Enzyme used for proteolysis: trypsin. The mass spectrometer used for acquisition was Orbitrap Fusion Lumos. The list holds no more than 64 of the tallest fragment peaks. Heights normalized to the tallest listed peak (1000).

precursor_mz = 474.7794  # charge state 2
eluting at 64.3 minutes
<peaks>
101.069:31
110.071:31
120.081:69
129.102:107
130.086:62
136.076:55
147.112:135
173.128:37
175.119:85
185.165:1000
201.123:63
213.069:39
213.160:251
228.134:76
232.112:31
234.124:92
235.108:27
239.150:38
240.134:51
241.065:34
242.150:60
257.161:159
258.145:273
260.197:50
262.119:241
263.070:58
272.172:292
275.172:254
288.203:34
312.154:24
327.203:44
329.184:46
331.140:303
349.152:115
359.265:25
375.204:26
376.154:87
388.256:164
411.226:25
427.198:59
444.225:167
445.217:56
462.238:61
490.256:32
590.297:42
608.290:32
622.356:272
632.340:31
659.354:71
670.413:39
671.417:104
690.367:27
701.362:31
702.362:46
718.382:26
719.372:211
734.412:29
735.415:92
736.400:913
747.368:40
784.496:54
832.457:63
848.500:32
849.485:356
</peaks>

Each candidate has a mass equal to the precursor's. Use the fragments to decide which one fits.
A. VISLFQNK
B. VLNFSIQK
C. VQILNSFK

Result: B, VLNFSIQK. The b and y ion matches total 4 for A, 8 for B and 3 for C.

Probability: 99%
Marked peaks:
y1	147.11
y2	275.17
y3	388.26
y5	622.36
y6	736.40
y7	849.49
b2	213.16
b3	327.20
y1-18	129.10
y1-17	130.09
y2-18	257.16
y2-17	258.15
y6-18	718.38
y6-17	719.37
y7-17	832.46
a2	185.17
internal SI-28	173.13
internal SI	201.12
internal LN	228.13
internal NF-28	234.12
internal FS	235.11
internal IQ	242.15
internal NF	262.12
internal SIQ	329.18
internal NFS-18	331.14
internal NFS	349.15
internal LNF	375.20
internal LNFS	462.24
F immonium	120.08